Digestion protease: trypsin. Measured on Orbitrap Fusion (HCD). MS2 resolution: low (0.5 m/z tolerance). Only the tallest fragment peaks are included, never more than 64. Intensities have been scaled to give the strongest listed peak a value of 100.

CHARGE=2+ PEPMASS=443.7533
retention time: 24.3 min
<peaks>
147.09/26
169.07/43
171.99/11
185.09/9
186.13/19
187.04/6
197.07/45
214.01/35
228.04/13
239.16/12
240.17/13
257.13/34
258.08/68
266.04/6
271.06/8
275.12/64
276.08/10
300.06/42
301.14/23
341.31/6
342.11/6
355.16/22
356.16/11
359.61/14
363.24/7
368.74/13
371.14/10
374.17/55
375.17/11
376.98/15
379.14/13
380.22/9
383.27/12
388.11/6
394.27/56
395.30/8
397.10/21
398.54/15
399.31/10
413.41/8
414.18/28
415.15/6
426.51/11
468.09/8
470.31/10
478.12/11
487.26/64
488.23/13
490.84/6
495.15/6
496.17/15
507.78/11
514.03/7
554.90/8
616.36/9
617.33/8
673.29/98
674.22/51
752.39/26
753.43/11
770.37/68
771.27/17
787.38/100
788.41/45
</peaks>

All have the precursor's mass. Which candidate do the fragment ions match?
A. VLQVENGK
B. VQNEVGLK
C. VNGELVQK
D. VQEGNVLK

The answer is C. b and y ions matched to peaks: 5 for A, 5 for B, 10 for C and 7 for D.

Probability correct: 99%
Interpreted peaks:
y1 147.09
a2 186.13
b2-NH3 197.07
b2 214.01
y2-H2O 257.13
b3 271.06
y2 275.12
y3 374.17
y3+i 375.17
y7(2+) 394.27
y4 487.26
y4+i 488.23
b5-H2O 495.15
b5-NH3 496.17
y5 616.36
y6 673.29
y6+i 674.22
y7 787.38
y7+i 788.41